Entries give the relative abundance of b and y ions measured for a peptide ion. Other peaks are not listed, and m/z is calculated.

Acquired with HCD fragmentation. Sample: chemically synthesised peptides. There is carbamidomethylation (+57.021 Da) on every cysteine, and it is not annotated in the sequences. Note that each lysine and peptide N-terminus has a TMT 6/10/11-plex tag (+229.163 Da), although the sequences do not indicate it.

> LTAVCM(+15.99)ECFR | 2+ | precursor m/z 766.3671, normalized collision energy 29
175.119 38 y1
322.187 7 y2
343.254 100 b1
444.302 41 b2
482.218 43 y3
515.339 34 b3
614.407 64 b4
774.438 29 b5
918.327 21 y6
1017.395 15 y7
1050.516 28 b7
1088.432 25 y8
1189.480 65 y9
1210.547 13 b8
1357.615 6 b9

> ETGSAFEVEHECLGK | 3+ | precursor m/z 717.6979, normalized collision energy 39
359.213 19 b1
376.276 67 y1
433.297 100 y2
460.260 8 b2
486.760 33 y6++
517.282 8 b3
546.381 47 y3
551.282 5 y7++
600.816 5 y8++
604.314 23 b4
658.820 20 b10++
675.351 84 b5
706.412 99 y4
723.341 17 b11++
803.356 7 b12++
822.419 52 b6
835.455 68 y5
859.898 4 b13++
951.462 98 b7
972.513 27 y6
1050.531 30 b8
1101.556 11 y7
1179.573 58 b9

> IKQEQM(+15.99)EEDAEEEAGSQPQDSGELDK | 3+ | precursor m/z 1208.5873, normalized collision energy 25
376.276 19 y1
479.310 3 b4++
491.303 6 y2
604.387 8 y3
609.314 33 y9++
673.344 5 y10++
681.379 2 b7++
733.429 2 y4
745.370 6 y12++
745.900 7 b8++
780.889 8 y13++
790.451 8 y5
803.413 26 b9++
838.932 6 b10++
845.410 4 y14++
877.483 23 y6
903.453 13 b11++
909.931 2 y15++
957.613 2 b4
967.974 12 b12++
974.453 1 y16++
992.510 10 y7
1009.971 2 y17++
1032.496 26 b13++
1068.014 41 b14++
1085.672 2 b5
1096.525 18 b15++
1120.568 4 y8
1140.041 22 b16++
1204.070 100 b17++
1217.621 100 y9
1252.597 2 b18++
1316.626 7 b19++
1345.680 7 y10
1374.140 19 b20++
1417.656 3 b21++
1432.712 5 y11
1489.733 13 y12
1510.688 2 b23++
1560.770 6 y13
1567.230 2 b24++
1624.743 6 b25++
1689.813 3 y14